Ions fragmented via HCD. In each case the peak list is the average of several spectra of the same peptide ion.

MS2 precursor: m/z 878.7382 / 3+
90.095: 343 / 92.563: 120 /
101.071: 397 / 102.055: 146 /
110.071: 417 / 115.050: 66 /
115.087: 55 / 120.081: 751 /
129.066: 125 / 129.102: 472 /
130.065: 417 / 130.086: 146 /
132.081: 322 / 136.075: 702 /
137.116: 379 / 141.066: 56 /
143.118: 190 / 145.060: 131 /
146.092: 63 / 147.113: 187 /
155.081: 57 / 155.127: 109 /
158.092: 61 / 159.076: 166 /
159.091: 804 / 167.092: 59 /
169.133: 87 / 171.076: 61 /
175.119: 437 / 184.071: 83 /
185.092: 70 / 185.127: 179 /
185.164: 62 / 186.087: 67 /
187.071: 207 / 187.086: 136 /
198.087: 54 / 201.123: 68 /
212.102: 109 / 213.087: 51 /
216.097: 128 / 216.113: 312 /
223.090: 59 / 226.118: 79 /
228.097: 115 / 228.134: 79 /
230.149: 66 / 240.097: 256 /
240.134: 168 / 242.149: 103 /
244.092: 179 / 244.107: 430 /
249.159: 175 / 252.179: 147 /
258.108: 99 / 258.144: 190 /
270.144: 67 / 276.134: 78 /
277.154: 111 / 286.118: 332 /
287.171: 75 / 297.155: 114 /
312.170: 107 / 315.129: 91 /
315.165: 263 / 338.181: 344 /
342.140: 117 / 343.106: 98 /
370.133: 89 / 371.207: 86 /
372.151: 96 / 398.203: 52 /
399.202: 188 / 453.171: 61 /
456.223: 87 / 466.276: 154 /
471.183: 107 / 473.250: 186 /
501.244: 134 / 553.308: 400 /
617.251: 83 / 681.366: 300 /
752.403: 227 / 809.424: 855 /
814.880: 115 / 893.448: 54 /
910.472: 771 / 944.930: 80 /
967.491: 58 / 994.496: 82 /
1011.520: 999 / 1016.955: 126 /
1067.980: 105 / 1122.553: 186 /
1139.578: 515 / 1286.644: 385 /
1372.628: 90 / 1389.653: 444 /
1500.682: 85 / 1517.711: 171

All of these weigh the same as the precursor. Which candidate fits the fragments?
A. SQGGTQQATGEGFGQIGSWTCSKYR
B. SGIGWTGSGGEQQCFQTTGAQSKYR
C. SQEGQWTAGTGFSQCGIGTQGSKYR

Option B.

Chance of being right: 99%
Peak annotations: 175.119 (y1 +R) | 338.181 (y2 +Y) | 466.276 (y3 +K) | 553.308 (y4 +S) | 277.154 (y4++) | 681.366 (y5 +Q) | 752.403 (y6 +A) | 809.424 (y7 +G) | 910.472 (y8 +T) | 1011.520 (y9 +T) | 1139.578 (y10 +Q) | 1286.644 (y11 +F) | 1389.653 (y12 +C) | 1517.711 (y13 +Q) | 944.930 (y17++) | 1016.955 (y19++ +GS) | 145.060 (b2 +SG) | 258.144 (b3 +I) | 315.165 (b4 +G) | 501.244 (b5 +W) | 158.092 (y1-NH3) | 893.448 (y8-NH3) | 994.496 (y9-NH3) | 1122.553 (y10-NH3) | 1372.628 (y12-NH3) | 1500.682 (y13-NH3) | 814.880 (y14-NH3++) | 240.134 (b3-H2O) | 297.155 (b4-H2O) | 230.149 (a3) | 287.171 (a4) | 473.250 (a5) | 115.050 (int. GG) | 129.066 (int. GA) | 141.066 (int. TG-H2O) | 159.076 (int. TG) | 187.071 (int. GE) | 198.087 (int. QS-H2O) | 216.097 (int. QS) | 216.113 (int. GW-CO) | 228.134 (int. GIG) | 240.097 (int. EQ-H2O) | 244.092 (int. GGE) | 244.107 (int. GW) | 258.108 (int. EQ) | 276.134 (int. FQ) | 315.129 (int. GEQ) | 372.151 (int. GGEQ) | 101.071 (imm. Q) | 102.055 (imm. E) | 120.081 (imm. F) | 136.075 (imm. Y) | 159.091 (imm. W)